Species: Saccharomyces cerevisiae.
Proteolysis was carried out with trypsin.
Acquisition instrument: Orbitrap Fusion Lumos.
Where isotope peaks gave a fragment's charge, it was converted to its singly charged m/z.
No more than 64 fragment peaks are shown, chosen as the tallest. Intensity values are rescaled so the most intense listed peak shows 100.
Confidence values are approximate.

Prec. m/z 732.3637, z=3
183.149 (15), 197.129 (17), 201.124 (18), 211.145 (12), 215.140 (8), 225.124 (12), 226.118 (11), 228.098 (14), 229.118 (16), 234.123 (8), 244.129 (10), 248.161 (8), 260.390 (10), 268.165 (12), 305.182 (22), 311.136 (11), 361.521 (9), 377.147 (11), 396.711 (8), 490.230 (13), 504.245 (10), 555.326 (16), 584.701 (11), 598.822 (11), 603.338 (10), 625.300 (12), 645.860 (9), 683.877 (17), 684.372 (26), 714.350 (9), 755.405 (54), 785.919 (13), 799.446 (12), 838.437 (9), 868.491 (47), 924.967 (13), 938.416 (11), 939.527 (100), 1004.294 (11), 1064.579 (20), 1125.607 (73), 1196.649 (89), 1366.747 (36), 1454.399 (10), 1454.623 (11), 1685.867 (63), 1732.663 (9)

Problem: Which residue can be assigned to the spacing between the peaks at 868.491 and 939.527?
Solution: The spacing comes out at 71.036. That corresponds to alanine (A), residue mass 71.037.

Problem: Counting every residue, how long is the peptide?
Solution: Its length is 21 residues.

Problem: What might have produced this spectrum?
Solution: GTSTYDGFGLAWAIAEHIASK, 99%

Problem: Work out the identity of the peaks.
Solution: 939.527 = y9; 1196.649 = y11; 1125.607 = y10; 1685.867 = y16; 755.405 = y7; 868.491 = y8; 1366.747 = y13; 684.372 = y6; 305.182 = y3; 201.124 = y4-17(2+); 683.877 = y13(2+); 555.326 = y5; 228.098 = b3-18; 785.919 = y15(2+); 924.967 = y17(2+); 598.822 = y11(2+); 377.147 = internal DGFG

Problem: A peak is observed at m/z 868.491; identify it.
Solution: m/z 868.491 is assigned as y8, that is, the last 8 residues (IAEHIASK), charge 1+.

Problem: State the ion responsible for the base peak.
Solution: m/z 939.527 is assigned as y9, that is, the last 9 residues (AIAEHIASK), charge 1+.